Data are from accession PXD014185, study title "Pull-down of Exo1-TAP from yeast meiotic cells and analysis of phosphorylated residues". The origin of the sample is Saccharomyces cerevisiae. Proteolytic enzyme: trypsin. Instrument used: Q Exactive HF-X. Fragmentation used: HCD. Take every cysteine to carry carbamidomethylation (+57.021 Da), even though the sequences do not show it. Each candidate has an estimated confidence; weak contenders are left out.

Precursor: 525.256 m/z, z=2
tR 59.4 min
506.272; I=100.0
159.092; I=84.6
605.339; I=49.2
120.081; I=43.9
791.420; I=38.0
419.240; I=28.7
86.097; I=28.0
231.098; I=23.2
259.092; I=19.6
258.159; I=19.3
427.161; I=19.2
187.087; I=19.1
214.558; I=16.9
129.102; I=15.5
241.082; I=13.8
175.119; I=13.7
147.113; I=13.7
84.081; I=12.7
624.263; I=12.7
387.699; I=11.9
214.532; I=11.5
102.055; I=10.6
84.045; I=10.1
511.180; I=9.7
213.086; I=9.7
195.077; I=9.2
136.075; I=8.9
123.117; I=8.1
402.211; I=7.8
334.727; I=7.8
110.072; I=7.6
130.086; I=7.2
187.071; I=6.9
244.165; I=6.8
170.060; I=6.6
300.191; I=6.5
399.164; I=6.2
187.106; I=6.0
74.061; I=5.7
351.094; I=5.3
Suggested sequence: EEWVSPFR
Match confidence: 0.99
Calculated monoisotopic mass: 1048.4978 Da
Matched intensity: 65%
From protein: Uncharacterized protein YGR130C (YGR130C, P53278)
Position in protein: 51-58
Residues the ladder does not order: P6-F7
Assigned peaks: [(175.119, "y1"), (419.240, "y3"), (506.272, "y4"), (605.339, "y5"), (791.420, "y6"), (259.092, "b2"), (402.211, "y3-NH3"), (387.699, "y6-NH3++"), (241.082, "b2-H2O"), (427.161, "b3-H2O"), (102.055, "a1"), (231.098, "a2"), (187.106, "int(VS)"), (84.045, "imm. E-H2O"), (120.081, "imm. F"), (159.092, "imm. W")]